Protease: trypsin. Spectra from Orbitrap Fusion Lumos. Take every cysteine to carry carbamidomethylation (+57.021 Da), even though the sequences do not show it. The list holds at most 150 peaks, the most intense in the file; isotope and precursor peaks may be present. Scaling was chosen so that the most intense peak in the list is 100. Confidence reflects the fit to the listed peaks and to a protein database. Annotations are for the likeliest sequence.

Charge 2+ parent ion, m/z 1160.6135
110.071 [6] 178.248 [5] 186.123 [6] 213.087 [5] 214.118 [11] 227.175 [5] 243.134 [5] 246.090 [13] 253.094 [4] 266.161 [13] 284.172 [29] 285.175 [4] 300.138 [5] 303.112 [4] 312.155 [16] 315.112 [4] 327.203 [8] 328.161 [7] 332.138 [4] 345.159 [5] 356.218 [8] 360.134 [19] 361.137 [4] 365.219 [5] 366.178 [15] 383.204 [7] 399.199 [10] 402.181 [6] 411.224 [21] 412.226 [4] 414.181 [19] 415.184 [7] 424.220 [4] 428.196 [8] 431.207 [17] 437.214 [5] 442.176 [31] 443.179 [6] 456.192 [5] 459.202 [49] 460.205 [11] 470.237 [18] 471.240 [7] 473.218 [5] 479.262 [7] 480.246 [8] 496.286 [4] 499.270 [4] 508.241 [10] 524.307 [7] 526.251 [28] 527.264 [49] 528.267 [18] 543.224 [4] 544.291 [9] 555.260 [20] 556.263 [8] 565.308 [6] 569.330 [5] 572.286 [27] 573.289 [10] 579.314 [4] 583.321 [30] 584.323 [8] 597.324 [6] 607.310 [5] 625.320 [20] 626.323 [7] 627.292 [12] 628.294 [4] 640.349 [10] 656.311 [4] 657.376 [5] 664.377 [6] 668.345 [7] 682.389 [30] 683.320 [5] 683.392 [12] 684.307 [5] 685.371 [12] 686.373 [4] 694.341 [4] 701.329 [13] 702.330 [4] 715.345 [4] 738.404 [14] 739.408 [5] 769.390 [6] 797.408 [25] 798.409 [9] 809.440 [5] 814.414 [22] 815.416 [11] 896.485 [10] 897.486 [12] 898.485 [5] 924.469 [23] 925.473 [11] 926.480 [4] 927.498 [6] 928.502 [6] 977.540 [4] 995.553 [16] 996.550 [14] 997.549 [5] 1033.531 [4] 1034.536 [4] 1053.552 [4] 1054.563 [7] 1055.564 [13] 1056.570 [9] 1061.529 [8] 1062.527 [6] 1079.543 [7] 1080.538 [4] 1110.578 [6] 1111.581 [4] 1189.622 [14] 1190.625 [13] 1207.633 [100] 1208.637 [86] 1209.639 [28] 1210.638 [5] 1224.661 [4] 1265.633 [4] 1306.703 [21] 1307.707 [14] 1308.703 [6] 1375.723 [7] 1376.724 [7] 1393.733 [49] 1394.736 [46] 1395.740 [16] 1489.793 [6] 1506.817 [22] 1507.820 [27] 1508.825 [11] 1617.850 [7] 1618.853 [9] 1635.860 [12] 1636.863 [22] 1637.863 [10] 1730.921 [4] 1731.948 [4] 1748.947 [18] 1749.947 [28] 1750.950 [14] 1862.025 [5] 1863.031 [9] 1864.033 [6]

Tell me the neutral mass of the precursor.
2319.212 Da, found by subtracting 1.00728 from the m/z and multiplying the difference by 2.

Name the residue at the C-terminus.
K = lysine.

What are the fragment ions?
ion	m/z
y11	1207.633
y11 iso1	1208.637
y13	1393.733
b5	459.202
y13 iso1	1394.736
b5-NH3	442.176
y5	583.321
y6	682.389
y2	284.172
y11 iso2	1209.639
int. PDVVD	526.251
y16 iso1	1749.947
y14 iso1	1507.820
b6	572.286
y7	797.408
y15 iso1	1636.863
y14	1506.817
b8	814.414
int. VPDV	411.224
y12	1306.703
b6-NH3	555.260
int. PDVVDV	625.320
b4	360.134
y4	470.237
y16	1748.947
a5	431.207
int. VPD	312.155
y9	995.553
y13 iso2	1395.740
y16 iso2	1750.950
y12 iso1	1307.707
y9 iso1	996.550
y11-H2O	1189.622
y11-H2O iso1	1190.625
y2-H2O	266.161
b3	246.090
y15	1635.860
b7	685.371
y6 iso1	683.392
b5 iso1	460.205
y14 iso2	1508.825
int. NV	214.118
b8 iso1	815.416
y8	896.485
y3	399.199
b6 iso1	573.289
y15 iso2	1637.863
y17 iso1	1863.031
y15-H2O iso1	1618.853
y7 iso1	798.409
a6	544.291
int. NVI	327.203
int. ILE	356.218
y5 iso1	584.323
b6-NH3 iso1	556.263
y13-H2O iso1	1376.724
y4 iso1	471.240
int. PDVVDV iso1	626.323
y15-H2O	1617.850
b7-NH3	668.345
y13-H2O	1375.723
b5-NH3 iso1	443.179
b9	927.498
y10	1110.578
b9 iso1	928.502
y17 iso2	1864.033
y12 iso2	1308.703
y6-H2O	664.377
int. GMNV	402.181
y5-H2O	565.308
int. NV-CO	186.123
immonium H	110.071
y14-NH3	1489.793
y9 iso2	997.549
a7	657.376
int. PD	213.087
int. MNV	345.159
int. LADH	437.214
y17	1862.025
y11 iso3	1210.638
int. LE	243.134
int. IL	227.175
int. GMN	303.112
int. VPDV iso1	412.226
b7 iso1	686.373
y2 iso1	285.175
y9-H2O	977.540
int. DH	253.094
y10 iso1	1111.581
y16-H2O	1730.921
b4 iso1	361.137
a4	332.138

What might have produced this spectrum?
GGMNVILEISVPDVVDVLADHK
P(correct): 0.99

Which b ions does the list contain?
b3, b4, b5, b6, b7, b8 and b9.